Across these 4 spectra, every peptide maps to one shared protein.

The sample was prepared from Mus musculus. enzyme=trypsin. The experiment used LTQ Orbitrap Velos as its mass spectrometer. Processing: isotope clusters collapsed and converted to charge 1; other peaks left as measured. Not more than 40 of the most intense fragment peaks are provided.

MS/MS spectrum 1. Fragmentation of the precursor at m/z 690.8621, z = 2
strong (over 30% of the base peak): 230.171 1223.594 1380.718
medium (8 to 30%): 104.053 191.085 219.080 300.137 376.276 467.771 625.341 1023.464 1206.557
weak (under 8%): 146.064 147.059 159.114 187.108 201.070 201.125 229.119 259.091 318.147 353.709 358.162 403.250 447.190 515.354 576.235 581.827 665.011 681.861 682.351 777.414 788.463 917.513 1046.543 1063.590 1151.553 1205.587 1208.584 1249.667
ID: MSVEEVC(+71.04)RK(+229.16)
Chance of being right: 0.99
Matched peaks:
- y1 +K(+229.16), 376.276
- y4^2 +VC(+71.04)R, 403.250
- y5^2 +E, 467.771
- y7^2 +VE, 581.827
- y8^2 +S, 625.341
- b2 +MS, 219.080
- b3 +V, 318.147
- b4 +E, 447.190
- b5 +E, 576.235
- y2-NH3, 515.354
- y4-NH3, 788.463
- y5-NH3, 917.513
- y6-NH3, 1046.543
- b2-H2O, 201.070
- b3-H2O, 300.137
- a2, 191.085
- precursor-H2O^2, 681.861
- precursor-NH3^2, 682.351
- precursor, 1380.718
- internal VEE, 358.162
- immonium M, 104.053
- whole tag, 230.171

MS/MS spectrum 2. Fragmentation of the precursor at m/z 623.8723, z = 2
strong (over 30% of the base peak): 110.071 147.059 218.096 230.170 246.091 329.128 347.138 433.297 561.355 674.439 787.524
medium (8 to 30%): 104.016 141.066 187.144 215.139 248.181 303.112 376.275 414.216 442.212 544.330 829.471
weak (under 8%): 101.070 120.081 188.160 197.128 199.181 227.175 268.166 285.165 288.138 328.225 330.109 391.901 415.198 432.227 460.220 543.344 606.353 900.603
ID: C(+71.04)ATILLQGK(+229.16)
Chance of being right: 0.99
Matched peaks:
- y1 +K(+229.16), 376.275
- y2 +G, 433.297
- y3 +Q, 561.355
- y4 +L, 674.439
- y5 +L, 787.524
- y6 +I, 900.603
- b2 +C(+71.04)A, 246.091
- b3 +T, 347.138
- b4 +I, 460.220
- y3-H2O, 543.344
- y3-NH3, 544.330
- b3-H2O, 329.128
- b4-H2O, 442.212
- a1, 147.059
- a2, 218.096
- a4, 432.227
- internal TI-CO, 187.144
- internal TI-H2O, 197.128
- internal IL-CO, 199.181
- internal TI, 215.139
- internal IL, 227.175
- internal TIL, 328.225
- immonium Q, 101.070
- whole tag, 230.170

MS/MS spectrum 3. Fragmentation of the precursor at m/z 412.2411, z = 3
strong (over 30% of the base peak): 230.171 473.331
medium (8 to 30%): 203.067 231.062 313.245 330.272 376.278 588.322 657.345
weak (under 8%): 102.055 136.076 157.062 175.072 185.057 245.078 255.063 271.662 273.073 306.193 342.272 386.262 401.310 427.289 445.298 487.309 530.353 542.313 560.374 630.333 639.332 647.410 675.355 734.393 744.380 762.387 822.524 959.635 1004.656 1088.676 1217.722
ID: DDK(+229.16)SSPK(+229.16)
Chance of being right: 0.98
Matched peaks:
- y1 +K(+229.16), 376.278
- y2 +P, 473.331
- y5 +K(+229.16)SS, 1004.656
- b2 +DD, 231.062
- b3 +K(+229.16), 588.322
- b4 +S, 675.355
- b5 +S, 762.387
- b4-H2O, 657.345
- b5-H2O, 744.380
- a2, 203.067
- a5, 734.393
- internal SS-H2O, 157.062
- internal SS, 175.072
- internal K(+229.16)S-H2O, 427.289
- internal K(+229.16)S, 445.298
- whole tag, 230.171

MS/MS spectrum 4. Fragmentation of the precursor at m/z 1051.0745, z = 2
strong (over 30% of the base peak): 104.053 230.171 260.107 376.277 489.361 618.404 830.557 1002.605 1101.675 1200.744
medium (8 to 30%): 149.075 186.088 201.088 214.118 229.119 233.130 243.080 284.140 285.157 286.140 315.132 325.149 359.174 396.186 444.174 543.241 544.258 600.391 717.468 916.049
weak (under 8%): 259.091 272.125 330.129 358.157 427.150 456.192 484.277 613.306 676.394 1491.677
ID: MQVNAEEVVVGDLVEIK(+229.16)
Chance of being right: 0.99
Matched peaks:
- y1 +K(+229.16), 376.277
- y2 +I, 489.361
- y3 +E, 618.404
- y4 +V, 717.468
- y5 +L, 830.557
- y7 +GD, 1002.605
- y8 +V, 1101.675
- y9 +V, 1200.744
- b2 +MQ, 260.107
- b3 +V, 359.174
- b5 +NA, 544.258
- y3-H2O, 600.391
- b2-NH3, 243.080
- b4-NH3, 456.192
- internal NA, 186.088
- internal AE, 201.088
- internal VN, 214.118
- internal EV, 229.119
- internal EE, 259.091
- internal VGD, 272.125
- internal VNA, 285.157
- internal GDL, 286.140
- internal NAE, 315.132
- internal AEE, 330.129
- internal NAEE, 444.174
- immonium M, 104.053
- whole tag, 230.171

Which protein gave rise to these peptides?
Sodium/potassium-transporting ATPase subunit alpha-3 (Atp1a3, Q6PIC6).

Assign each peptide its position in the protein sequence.
DDKSSPK (6-12), MSVEEVCRK (36-44), MQVNAEEVVVGDLVEIK (168-184), CATILLQGK (508-516).

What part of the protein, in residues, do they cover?
In residues: 42 of 1013, or 4%.